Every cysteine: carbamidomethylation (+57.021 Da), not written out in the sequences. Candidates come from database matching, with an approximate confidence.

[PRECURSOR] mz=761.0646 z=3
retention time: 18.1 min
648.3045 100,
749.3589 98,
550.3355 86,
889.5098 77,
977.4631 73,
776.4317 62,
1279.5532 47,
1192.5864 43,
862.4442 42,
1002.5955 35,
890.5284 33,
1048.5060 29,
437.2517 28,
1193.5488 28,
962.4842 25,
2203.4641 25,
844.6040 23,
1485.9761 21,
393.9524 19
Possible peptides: {"IHSVIPELLSGSADLTGSNNTR": "90%"}
Mods: none
Precursor mass error: +0.4 ppm
Bond coverage: 10 of 21
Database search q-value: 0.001
Precursor neutral mass: 2280.172 Da
Order not shown by the fragments: I1-V4, P6-E7, S10-S12, G17-R22
Annotation:
437.2517: b4
550.3355: b5
648.3045: y6
749.3589: y7
776.4317: b7
862.4442: y8
889.5098: b8
977.4631: y9
1002.5955: b9
1048.5060: y10

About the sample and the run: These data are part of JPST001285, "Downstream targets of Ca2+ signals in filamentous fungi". Conditions of this sample: organism: Aspergillus nidulans. For digestion, trypsin was used. Fragmentation: HCD; instrument: Q Exactive.